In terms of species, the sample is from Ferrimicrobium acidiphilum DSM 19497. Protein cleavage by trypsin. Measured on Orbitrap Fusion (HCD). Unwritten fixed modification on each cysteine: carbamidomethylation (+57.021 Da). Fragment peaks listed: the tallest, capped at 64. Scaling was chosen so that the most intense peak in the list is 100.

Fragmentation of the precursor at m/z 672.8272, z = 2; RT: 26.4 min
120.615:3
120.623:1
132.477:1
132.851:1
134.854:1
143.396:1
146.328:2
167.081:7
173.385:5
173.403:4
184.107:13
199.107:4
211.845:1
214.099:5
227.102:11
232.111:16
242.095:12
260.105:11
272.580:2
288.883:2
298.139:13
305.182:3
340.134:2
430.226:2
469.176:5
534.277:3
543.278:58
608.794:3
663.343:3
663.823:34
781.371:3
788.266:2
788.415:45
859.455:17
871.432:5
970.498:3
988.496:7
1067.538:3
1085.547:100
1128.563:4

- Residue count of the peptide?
  Length: 13 residues.

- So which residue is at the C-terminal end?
  K (lysine).

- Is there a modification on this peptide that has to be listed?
  Yes; deamidation on N10.

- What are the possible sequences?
  QMPEAPSLAN(deam)SAK, probable

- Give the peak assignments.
  199.107: internal-PE-CO, 227.102: internal-PE, 232.111: a2, 242.095: b2-H2O, 260.105: b2, 298.139: internal-PEA, 305.182: y3, 340.134: b3-NH3, 430.226: y9^2, 469.176: b4-NH3, 534.277: y11-H2O^2, 543.278: y11^2, 608.794: y12^2, 663.823: parent-H2O^2, 788.415: y8, 859.455: y9, 988.496: y10, 1067.538: y11-H2O, 1085.547: y11

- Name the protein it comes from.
  Formiminotransferase-cyclodeaminase (FEAC_16140, A0A0D8FTS9), residues 61 to 73.

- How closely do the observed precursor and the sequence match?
  The mass error is +0.5 ppm, as the calculated m/z is 672.8268.